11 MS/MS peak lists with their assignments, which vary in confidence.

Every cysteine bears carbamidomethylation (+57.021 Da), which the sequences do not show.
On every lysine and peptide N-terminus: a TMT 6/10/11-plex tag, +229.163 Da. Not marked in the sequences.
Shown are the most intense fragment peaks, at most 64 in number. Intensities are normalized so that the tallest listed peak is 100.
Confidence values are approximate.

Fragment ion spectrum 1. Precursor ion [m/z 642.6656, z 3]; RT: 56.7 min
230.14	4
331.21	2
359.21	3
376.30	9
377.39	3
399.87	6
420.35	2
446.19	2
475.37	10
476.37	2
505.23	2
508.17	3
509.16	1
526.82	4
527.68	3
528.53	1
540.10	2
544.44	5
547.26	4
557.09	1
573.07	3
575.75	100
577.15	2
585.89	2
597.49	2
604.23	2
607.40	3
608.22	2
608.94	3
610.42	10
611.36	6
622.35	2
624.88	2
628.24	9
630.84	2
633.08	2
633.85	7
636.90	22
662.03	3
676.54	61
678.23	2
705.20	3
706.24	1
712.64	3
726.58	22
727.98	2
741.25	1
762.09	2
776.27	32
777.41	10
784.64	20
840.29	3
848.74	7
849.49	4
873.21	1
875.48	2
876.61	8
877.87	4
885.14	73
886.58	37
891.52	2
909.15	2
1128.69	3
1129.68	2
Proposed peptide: unknown

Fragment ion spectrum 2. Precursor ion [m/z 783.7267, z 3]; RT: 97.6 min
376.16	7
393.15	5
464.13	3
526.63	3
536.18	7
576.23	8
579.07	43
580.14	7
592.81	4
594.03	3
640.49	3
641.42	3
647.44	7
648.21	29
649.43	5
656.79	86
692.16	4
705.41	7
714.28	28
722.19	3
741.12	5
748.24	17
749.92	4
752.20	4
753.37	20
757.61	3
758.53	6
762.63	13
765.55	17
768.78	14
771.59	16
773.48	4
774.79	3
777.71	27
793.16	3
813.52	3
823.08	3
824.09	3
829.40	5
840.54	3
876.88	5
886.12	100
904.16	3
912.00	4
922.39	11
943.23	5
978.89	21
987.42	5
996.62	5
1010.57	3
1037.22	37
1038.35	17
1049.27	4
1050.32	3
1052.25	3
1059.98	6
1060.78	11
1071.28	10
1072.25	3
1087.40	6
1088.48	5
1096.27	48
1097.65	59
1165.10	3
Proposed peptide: no confident match

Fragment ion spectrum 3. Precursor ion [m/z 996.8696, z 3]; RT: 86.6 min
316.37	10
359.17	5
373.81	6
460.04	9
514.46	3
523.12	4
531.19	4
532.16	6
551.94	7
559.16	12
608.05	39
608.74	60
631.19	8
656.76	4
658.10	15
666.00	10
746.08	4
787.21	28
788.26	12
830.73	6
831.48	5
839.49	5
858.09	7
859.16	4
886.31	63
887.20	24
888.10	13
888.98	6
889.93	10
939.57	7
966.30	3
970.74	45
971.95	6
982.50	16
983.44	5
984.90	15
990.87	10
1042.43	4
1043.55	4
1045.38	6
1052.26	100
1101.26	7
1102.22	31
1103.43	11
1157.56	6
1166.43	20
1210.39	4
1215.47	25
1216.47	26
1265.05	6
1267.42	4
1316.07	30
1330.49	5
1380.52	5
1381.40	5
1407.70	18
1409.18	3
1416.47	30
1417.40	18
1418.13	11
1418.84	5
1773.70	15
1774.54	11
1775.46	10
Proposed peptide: ETVVEVPQVTW(+31.99)EDIGGLEDVKR, probability 0.85
Assigned peaks: y3 2+ at 316.37, b1 at 359.17, b2 at 460.04, y7 2+ at 523.12, a3 at 531.19, y2 at 532.16, b3 at 559.16, y9 2+ at 608.74, y3 at 631.19, b4 at 658.10, y10 2+ at 666.00, b5 at 787.21, b5 iso1 at 788.26, y12 2+ at 839.49, b6 at 886.31, y13 2+ at 889.93, y14 2+ at 939.57, precursor-H2O 3+ at 990.87, y7 at 1045.38, y16 2+ at 1052.26, y17 2+ at 1101.26, y18 2+ at 1166.43, b9 at 1210.39, y9 or y19 2+ at 1215.47, y20 2+ at 1265.05, y21 2+ at 1316.07, y10 at 1330.49, b21 2+ at 1407.70, b13 at 1773.70, b13 iso1 at 1774.54

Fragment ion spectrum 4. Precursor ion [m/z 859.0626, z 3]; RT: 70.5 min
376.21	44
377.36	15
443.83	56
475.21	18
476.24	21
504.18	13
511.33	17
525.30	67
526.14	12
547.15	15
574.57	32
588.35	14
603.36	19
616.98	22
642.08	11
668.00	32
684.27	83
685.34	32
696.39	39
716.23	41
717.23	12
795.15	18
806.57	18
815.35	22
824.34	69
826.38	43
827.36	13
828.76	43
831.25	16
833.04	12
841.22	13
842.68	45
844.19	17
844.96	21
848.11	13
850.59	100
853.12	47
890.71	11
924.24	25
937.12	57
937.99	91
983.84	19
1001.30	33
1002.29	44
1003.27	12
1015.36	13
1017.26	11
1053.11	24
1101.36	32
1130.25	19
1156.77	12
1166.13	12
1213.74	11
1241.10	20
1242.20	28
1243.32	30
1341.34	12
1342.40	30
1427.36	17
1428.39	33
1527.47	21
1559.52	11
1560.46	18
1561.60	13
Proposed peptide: AFVHW(+15.99)YVGEGMEEGEFSEAR, probability 0.70
Assigned peaks: b5 2+ at 443.83, b6 2+ at 525.30, b3 at 547.15, b8 2+ at 603.36, b9 2+ at 668.00, b4 at 684.27, b4 iso1 at 685.34, b10 2+ at 696.39, y7 at 795.15, b12 2+ at 826.38, precursor-H2O 3+ at 853.12, y8 at 924.24, b15 2+ at 983.84, y17 2+ at 1015.36, b17 2+ at 1101.36, b18-H2O 2+ at 1156.77

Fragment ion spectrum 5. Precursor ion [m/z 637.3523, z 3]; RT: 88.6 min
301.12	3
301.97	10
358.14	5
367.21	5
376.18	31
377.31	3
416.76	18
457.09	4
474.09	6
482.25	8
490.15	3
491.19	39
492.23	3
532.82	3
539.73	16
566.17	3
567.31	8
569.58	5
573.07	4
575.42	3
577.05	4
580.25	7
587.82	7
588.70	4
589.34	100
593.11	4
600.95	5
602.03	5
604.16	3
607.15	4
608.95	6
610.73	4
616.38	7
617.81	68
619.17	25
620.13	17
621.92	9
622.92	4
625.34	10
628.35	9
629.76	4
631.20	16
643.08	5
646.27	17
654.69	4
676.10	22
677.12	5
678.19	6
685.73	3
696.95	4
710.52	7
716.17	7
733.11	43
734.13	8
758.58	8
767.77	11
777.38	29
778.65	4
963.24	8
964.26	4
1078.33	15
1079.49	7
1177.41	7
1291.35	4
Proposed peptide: ISFTVWDVGGQDK, probability 0.99
Assigned peaks: y5 2+ at 367.21, y1 at 376.18, y1 iso1 at 377.31, y6 2+ at 416.76, b6 2+ at 482.25, y2 at 491.19, y2 iso1 at 492.23, b7 2+ at 539.73, y8 2+ at 567.31, b3 at 577.05, b8 2+ at 589.34, b9 2+ at 617.81, y3 at 619.17, precursor-H2O 3+ at 631.20, b10 2+ at 646.27, y4 at 676.10, y4 iso1 at 677.12, b4 at 678.19, y5-NH3 at 716.17, y5 at 733.11, y5 iso1 at 734.13, b12-H2O 2+ at 758.58, b12 2+ at 767.77, b5 at 777.38, b6 at 963.24, b6 iso1 at 964.26, b7 at 1078.33, b7 iso1 at 1079.49, b8 at 1177.41, b10 at 1291.35

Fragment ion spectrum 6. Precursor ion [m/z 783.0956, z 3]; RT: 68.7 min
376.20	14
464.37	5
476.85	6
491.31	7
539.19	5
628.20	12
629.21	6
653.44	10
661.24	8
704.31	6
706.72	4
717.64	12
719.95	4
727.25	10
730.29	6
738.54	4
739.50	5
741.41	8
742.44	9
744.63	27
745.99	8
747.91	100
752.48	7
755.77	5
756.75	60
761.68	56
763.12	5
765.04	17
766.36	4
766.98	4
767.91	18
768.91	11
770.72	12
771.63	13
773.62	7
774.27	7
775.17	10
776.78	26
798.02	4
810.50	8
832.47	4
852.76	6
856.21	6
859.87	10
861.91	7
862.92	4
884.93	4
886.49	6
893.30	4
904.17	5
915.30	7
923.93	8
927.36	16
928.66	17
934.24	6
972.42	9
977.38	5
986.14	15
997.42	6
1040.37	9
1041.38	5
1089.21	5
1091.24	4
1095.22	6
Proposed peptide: AVVLDEAISQSTQFHDK picked at isotope +1, probability 0.99
Assigned peaks: y1 at 376.20, y3 at 628.20, y3 iso1 at 629.21, b5 at 727.25, y11 2+ at 745.99, y4 at 775.17, precursor-H2O 3+ at 776.78, y12 2+ at 810.50, b6 at 856.21, b14 2+ at 859.87, b7 at 927.36, b15 2+ at 928.66, b16 2+ at 986.14, b8 at 1040.37, b8 iso1 at 1041.38

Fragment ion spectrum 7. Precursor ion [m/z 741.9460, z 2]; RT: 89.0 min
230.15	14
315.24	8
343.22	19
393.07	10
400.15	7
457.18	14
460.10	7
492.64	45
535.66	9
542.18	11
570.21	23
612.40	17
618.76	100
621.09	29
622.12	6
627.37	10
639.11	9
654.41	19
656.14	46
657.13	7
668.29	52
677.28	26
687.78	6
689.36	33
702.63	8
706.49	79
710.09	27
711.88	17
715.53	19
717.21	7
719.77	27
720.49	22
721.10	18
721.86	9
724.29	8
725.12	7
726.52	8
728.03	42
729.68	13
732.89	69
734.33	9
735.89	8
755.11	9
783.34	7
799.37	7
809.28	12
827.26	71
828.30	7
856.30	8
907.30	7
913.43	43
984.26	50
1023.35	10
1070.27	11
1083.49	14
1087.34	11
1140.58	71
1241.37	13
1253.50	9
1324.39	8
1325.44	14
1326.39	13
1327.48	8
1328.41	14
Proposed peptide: IGGIGTVPVGRVE, probability 0.99
Assigned peaks: a1 at 315.24, b1 at 343.22, b2 at 400.15, b3 at 457.18, y4 at 460.10, b4 at 570.21, b11 2+ at 618.76, b5 at 627.37, y6-NH3 at 639.11, y6 at 656.14, y6 iso1 at 657.13, b12 2+ at 668.29, precursor-H2O 2+ at 732.89, y7 at 755.11, a7 at 799.37, b7-H2O at 809.28, b7 at 827.26, b7 iso1 at 828.30, y8 at 856.30, b8-NH3 at 907.30, y9 at 913.43, b9 at 1023.35, y11 at 1083.49, y12 at 1140.58

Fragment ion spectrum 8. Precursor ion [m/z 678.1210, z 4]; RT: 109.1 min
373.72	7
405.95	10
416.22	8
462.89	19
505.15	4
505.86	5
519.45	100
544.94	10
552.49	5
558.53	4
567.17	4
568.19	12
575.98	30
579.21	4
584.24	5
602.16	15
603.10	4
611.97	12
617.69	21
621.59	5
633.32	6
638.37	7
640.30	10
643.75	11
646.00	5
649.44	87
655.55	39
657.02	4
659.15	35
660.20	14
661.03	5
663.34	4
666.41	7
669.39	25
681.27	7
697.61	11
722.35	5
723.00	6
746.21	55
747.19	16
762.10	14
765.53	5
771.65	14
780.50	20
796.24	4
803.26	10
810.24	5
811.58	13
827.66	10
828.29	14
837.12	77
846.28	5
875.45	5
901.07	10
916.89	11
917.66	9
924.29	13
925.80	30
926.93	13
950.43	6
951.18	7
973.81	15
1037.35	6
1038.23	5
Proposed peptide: PLQIENIIDQEVQTLSGGELQR, probability 0.99
Assigned peaks: y3 at 416.22, b3 at 568.19, y5-H2O at 584.24, y5 at 602.16, y5 iso1 at 603.10, y6 at 659.15, y6 iso1 at 660.20, b4-H2O at 663.34, b4 at 681.27, y7 at 746.21, y7 iso1 at 747.19, b11 2+ at 762.10, y14 2+ at 780.50, b12 2+ at 811.58, y15 2+ at 837.12, b13 2+ at 875.45, b14-H2O 2+ at 916.89, b6 at 924.29, b14 2+ at 925.80, y17 2+ at 950.43

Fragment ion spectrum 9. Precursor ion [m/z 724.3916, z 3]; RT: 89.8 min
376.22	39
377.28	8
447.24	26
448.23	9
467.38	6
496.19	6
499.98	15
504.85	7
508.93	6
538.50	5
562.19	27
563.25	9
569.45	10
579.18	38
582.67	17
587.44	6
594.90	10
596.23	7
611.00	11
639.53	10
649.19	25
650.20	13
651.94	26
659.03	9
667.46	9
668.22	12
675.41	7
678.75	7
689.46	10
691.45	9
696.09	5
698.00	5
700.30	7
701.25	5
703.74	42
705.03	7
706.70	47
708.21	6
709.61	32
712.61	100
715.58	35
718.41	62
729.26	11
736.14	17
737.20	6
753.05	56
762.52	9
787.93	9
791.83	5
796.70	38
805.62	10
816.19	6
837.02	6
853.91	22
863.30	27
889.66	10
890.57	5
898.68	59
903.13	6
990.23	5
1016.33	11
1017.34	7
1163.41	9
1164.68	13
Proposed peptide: LGN(+0.98)TISSLFGGGTSSDAK, probability 0.90
Assigned peaks: y1 at 376.22, y1 iso1 at 377.28, y2 at 447.24, y2 iso1 at 448.23, y9 2+ at 504.85, y3 at 562.19, y3 iso1 at 563.25, b9 2+ at 582.67, b10 2+ at 611.00, b11 2+ at 639.53, y4 at 649.19, y4 iso1 at 650.20, b12 2+ at 668.22, b5 at 729.26, y5 at 736.14, y5 iso1 at 737.20, b14-H2O 2+ at 753.05, b15 2+ at 805.62, b6 at 816.19, b16-H2O 2+ at 853.91, b16 2+ at 863.30, b17 2+ at 898.68, b8 at 1016.33, b8 iso1 at 1017.34, b9 at 1163.41

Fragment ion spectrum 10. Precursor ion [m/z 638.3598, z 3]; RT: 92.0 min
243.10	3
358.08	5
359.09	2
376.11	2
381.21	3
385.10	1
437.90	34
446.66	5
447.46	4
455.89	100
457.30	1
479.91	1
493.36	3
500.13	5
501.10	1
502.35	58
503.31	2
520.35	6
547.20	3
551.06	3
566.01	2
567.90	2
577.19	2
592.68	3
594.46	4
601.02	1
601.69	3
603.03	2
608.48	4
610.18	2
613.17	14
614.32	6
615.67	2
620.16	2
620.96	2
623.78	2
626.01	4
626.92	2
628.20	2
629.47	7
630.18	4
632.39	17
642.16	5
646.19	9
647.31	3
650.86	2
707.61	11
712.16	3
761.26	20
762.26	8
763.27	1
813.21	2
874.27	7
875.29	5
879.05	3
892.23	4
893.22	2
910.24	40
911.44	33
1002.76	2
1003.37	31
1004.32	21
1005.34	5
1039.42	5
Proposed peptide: AVFVDLEPTVID(-18.01)EVR, probability 0.45 or AVFVDLEPTVIDE(-18.01)VR, probability 0.35
Same sequence; the site is what is uncertain.
Assigned peaks, taking the likeliest candidate: y8 2+ at 455.89, y4 at 500.13, y4 iso1 at 501.10, b7 2+ at 502.35, y9 2+ at 520.35, b3 at 547.20, y5 at 613.17, y5 iso1 at 614.32, b4-H2O at 628.20, precursor-H2O 3+ at 632.39, b4 at 646.19, b4 iso1 at 647.31, b11 2+ at 707.61, y6 at 712.16, b5 at 761.26, b5 iso1 at 762.26, y7 at 813.21, b6 at 874.27, y8 at 910.24, b7 at 1003.37, b7 iso1 at 1004.32, y9 at 1039.42

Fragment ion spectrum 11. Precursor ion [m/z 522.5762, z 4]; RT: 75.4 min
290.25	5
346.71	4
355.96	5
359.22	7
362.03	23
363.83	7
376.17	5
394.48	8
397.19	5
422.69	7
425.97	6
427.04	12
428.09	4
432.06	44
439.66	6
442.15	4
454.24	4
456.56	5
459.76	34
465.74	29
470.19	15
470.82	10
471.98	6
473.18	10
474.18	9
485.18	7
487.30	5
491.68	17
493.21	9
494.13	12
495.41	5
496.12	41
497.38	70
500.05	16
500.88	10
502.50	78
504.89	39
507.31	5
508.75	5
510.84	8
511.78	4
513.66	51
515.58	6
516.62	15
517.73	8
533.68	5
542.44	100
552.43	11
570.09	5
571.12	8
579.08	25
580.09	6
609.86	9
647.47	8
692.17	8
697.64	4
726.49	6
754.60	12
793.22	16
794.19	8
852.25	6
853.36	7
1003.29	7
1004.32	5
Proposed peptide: LVINGKPITIFQER picked at isotope +1, probability 0.99
Assigned peaks: y3 at 432.06, b2 at 442.15, y10 3+ at 473.18, y8-H2O 2+ at 493.21, y8 2+ at 502.50, b6 2+ at 542.44, y4 at 579.08, y4 iso1 at 580.09, b8 2+ at 647.47, y5 at 692.17, b5 at 726.49, b10 2+ at 754.60, y6 at 793.22, y6 iso1 at 794.19, y8 at 1003.29, y8 iso1 at 1004.32

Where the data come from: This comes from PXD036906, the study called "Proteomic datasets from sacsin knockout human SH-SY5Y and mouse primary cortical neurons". Sample: Mus musculus. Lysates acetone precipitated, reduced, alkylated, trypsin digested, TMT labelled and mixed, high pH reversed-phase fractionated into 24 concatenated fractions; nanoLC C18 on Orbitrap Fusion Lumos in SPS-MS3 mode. Enzyme: trypsin. Fragmentation technique: CID. Low-resolution MS/MS; allow 0.5 m/z on fragment masses.